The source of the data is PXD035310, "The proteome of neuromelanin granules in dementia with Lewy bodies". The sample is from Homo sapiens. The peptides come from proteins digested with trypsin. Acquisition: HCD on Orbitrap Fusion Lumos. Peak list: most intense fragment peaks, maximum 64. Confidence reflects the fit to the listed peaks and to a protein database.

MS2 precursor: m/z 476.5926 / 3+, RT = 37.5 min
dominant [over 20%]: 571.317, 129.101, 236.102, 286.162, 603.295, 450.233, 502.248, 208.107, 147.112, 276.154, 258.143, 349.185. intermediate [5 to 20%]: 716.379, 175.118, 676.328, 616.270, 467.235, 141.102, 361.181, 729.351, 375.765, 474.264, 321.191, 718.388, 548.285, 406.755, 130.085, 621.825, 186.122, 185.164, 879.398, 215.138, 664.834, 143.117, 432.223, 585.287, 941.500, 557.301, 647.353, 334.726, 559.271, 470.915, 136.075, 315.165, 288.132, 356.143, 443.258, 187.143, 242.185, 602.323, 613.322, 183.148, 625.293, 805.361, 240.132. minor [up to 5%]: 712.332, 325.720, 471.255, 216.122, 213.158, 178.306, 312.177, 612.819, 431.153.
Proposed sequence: K(cam)EWDLKPIADR [35%]; else (cam)-KEWDLKPIADR [25%]; else KE(cam)WDLKPIADR [15%]; else KEWD(cam)LKPIADR [10%]
Protein: Delta-1-pyrroline-5-carboxylate dehydrogenase, mitochondrial (ALDH4A1, P30038); Protein positions: 114-124; Organism: Homo sapiens; Neutral mass: 1426.756 Da
Interpreted peaks (best match): [(175.118, "y1"), (286.162, "y5++"), (315.165, "b2"), (361.181, "y3"), (406.755, "y7++"), (431.153, "internal EWD"), (470.915, "precursor-NH3+++"), (474.264, "y4"), (557.301, "y9++"), (571.317, "y5"), (612.819, "y10-H2O++"), (613.322, "y10-H2O++ iso1"), (616.270, "b4"), (621.825, "y10++"), (712.332, "b5-NH3"), (729.351, "b5")]